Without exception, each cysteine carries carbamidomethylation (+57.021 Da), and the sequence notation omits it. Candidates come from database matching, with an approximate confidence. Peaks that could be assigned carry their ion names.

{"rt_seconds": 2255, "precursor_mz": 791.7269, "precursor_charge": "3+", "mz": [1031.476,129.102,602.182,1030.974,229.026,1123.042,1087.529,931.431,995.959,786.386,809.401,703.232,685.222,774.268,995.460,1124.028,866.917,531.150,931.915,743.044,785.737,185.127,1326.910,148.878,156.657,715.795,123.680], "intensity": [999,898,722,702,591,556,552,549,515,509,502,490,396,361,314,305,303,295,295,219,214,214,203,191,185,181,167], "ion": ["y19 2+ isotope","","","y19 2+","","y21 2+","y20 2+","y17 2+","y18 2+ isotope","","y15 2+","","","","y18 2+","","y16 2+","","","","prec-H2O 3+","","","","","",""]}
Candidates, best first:
* KALAQEDQGAGEVERTSRAVEE [0.90]
PTMs: none
Molecular formula: C96H161N31O39
Calculated monoisotopic mass: 2372.1568 Da
Error: +0.9 ppm
Cleavages seen: 7 of 21
Order not fixed by the main ion series: Q8-E22

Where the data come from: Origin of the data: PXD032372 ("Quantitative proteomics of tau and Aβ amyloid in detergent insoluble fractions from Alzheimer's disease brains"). In terms of species, the sample is from Homo sapiens. The sample: material: frontal cortex; clinical group: Alzheimer's disease. The peptides come from proteins digested with Lys-N. Instrument and fragmentation method: Orbitrap Eclipse, HCD.